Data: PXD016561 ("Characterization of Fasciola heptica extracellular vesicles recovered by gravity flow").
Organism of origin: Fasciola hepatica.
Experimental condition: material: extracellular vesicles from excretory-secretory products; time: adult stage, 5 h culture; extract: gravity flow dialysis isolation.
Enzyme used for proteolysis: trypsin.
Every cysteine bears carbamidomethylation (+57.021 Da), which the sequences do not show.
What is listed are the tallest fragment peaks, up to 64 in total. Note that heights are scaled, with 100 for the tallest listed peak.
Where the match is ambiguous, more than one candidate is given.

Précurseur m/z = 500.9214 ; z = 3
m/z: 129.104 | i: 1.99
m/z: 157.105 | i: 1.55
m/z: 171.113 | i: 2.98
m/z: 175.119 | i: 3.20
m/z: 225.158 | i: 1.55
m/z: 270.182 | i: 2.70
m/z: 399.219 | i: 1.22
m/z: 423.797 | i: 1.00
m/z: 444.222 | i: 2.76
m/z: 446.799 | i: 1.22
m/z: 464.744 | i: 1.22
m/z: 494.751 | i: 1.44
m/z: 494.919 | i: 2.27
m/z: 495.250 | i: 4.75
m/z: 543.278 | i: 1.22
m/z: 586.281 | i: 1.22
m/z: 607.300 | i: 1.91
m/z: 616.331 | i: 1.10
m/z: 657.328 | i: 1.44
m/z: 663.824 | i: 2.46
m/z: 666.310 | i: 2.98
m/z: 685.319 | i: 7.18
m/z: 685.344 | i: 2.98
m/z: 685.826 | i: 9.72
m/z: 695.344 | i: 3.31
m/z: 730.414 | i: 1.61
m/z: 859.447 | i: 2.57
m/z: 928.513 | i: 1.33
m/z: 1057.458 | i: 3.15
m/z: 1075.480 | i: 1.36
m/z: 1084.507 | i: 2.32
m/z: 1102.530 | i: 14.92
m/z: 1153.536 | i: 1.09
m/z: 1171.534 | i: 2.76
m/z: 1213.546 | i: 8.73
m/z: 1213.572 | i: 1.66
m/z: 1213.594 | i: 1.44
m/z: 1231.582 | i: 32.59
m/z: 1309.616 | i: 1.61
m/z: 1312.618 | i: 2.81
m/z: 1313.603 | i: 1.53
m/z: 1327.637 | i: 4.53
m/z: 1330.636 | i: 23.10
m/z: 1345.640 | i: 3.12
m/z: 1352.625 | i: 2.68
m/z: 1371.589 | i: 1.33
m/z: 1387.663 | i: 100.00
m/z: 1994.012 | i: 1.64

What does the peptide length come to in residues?
12 residues in total.

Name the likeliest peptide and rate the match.
IGVENEEENRRR (0.99)

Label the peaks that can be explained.
175.12 (y1), 730.41 (y5), 859.45 (y6), 494.75 (y7²⁺), 1102.53 (y8), 1231.58 (y9), 1330.64 (y10), 444.22 (y10³⁺), 1387.66 (y11), 171.11 (b2), 270.18 (b3), 399.22 (b4), 663.82 (b11²⁺), 1084.51 (y8-H2O), 1213.57 (y9-H2O), 1312.62 (y10-H2O), 1313.60 (y10-NH3), 685.34 (y11-H2O²⁺), 685.83 (y11-NH3²⁺), 1309.62 (b11-NH3), 494.92 (p-H2O³⁺), 495.25 (p-NH3³⁺)